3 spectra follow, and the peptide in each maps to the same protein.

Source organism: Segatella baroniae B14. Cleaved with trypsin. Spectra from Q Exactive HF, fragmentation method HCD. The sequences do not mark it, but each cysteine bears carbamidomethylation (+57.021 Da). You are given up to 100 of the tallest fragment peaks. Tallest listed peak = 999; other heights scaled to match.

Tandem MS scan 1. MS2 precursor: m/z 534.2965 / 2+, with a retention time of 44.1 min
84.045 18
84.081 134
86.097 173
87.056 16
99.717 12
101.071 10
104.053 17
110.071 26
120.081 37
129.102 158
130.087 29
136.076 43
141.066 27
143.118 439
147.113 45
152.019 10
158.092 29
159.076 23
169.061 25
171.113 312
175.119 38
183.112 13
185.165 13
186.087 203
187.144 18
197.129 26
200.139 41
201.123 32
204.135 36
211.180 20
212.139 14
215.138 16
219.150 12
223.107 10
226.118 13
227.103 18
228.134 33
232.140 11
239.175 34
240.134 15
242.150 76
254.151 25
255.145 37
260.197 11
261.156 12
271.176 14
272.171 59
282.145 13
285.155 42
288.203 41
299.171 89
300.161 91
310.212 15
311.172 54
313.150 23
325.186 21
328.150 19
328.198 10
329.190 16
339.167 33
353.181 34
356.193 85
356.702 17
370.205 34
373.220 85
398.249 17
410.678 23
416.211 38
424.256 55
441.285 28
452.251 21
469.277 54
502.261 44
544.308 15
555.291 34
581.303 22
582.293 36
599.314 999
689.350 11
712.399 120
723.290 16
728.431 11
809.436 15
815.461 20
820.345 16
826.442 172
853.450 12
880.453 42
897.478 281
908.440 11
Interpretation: AVANLPETPR
Estimated confidence: almost certain
Fragment annotation: 599.314 [y5], 143.118 [a2], 171.113 [b2], 897.478 [y8], 186.087 [internal AN], 86.097 [L/I immonium], 826.442 [y7], 712.399 [y6], 300.161 [y5^2+], 299.171 [internal ANL], 356.193 [b4], 373.220 [y3], 242.150 [b3], 272.171 [y2], 469.277 [b5], 502.261 [y4], 880.453 [y8-17], 285.155 [internal VAN], 200.139 [internal NL-28], 175.119 [y1], 255.145 [y2-17], 582.293 [y5-17], 339.167 [b4-17], 228.134 [internal NL], 158.092 [y1-17], 441.285 [a5], 581.303 [y5-18], 325.186 [internal NLP], 452.251 [b5-17], 328.150 [internal PET], 84.045 [E-18 immonium], 227.103 [internal PE], 356.702 [y6^2+], 87.056 [N immonium], 328.198 [a4]
Further peaks fit a co-eluting peptide: KSDLTGSVSALKPDGK (3+, m/z 534.96): 147.113 [y1], 204.135 [y2], 416.211 [y4], 544.308 [y5], 689.350 [b7], 728.431 [y7], 815.461 [y8]

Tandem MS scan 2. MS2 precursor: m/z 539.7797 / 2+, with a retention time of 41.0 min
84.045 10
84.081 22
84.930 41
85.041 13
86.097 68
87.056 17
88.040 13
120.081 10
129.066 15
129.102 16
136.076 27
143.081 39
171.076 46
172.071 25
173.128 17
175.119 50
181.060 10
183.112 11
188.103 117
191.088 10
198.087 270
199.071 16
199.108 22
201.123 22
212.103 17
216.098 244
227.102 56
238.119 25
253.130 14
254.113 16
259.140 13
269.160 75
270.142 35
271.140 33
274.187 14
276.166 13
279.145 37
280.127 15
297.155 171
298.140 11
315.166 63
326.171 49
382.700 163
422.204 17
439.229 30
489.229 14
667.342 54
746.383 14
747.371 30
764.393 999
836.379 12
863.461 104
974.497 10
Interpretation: NTVPEVYTR
Estimated confidence: almost certain
Fragment annotation: 764.393 [y6], 198.087 [b2-18], 216.098 [b2], 297.155 [b3-18], 382.700 [y6^2+], 188.103 [a2], 863.461 [y7], 315.166 [b3], 227.102 [internal PE], 667.342 [y5], 175.119 [y1], 326.171 [internal VPE], 439.229 [y3], 747.371 [y6-17], 136.076 [Y immonium], 199.108 [internal PE-28], 201.123 [internal TV], 87.056 [a1], 422.204 [y3-17], 173.128 [internal TV-28], 199.071 [b2-17], 746.383 [y6-18], 276.166 [y2], 259.140 [y2-17], 298.140 [b3-17], 183.112 [internal TV-18], 84.045 [E-18 immonium]

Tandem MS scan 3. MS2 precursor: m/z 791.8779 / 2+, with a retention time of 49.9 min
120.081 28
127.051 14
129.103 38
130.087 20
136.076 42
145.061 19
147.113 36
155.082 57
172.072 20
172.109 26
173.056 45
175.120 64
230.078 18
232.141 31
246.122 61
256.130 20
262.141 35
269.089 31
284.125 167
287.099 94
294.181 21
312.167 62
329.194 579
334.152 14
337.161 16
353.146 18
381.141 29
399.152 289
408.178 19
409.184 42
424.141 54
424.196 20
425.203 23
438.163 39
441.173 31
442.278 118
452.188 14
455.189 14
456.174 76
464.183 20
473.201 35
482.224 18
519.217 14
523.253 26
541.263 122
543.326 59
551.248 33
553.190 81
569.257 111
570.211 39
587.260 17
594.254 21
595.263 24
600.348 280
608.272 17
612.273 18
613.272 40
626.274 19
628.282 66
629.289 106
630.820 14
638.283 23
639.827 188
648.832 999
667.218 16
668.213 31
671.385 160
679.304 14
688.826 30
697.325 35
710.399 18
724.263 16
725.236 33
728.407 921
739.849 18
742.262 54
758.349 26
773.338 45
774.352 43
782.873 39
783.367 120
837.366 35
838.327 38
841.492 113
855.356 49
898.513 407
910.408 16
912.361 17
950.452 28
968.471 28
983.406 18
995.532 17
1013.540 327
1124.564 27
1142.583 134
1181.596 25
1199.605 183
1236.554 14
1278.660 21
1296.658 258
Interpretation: DGNPGEDGIGAGTLPGR
Estimated confidence: almost certain
Fragment annotation: 648.832 [y14^2+], 728.407 [y8], 329.194 [y3], 898.513 [y10], 1013.540 [y11], 399.152 [internal PGED], 600.348 [y6], 1296.658 [y14], 639.827 [y14-18^2+], 1199.605 [y13], 284.125 [internal PGE], 671.385 [y7], 1142.583 [y12], 783.367 [p-17^2+], 442.278 [y4], 841.492 [y9], 569.257 [internal PGEDGI], 287.099 [b3], 553.190 [b6-17], 456.174 [internal PGEDG], 175.120 [y1], 312.167 [y3-17], 543.326 [y5], 155.082 [internal PG], 742.262 [b8], 855.356 [b9], 173.056 [b2], 782.873 [p-18^2+], 838.327 [b9-17], 725.236 [b8-17], 441.173 [b5], 232.141 [y2], 668.213 [b7-17], 269.089 [b3-18], 1124.564 [y12-18], 1181.596 [y13-18], 172.072 [internal GN], 145.061 [a2], 710.399 [y8-18], 983.406 [b11], 995.532 [y11-18], 1236.554 [b14-18]

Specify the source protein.
RagB/SusD domain protein (PBR_2273, D8DYL5).

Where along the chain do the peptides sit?
NTVPEVYTR (180-188), AVANLPETPR (197-206), DGNPGEDGIGAGTLPGR (444-460).

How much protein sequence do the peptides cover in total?
The sequence coverage is 36 of 661 residues, equal to 5%.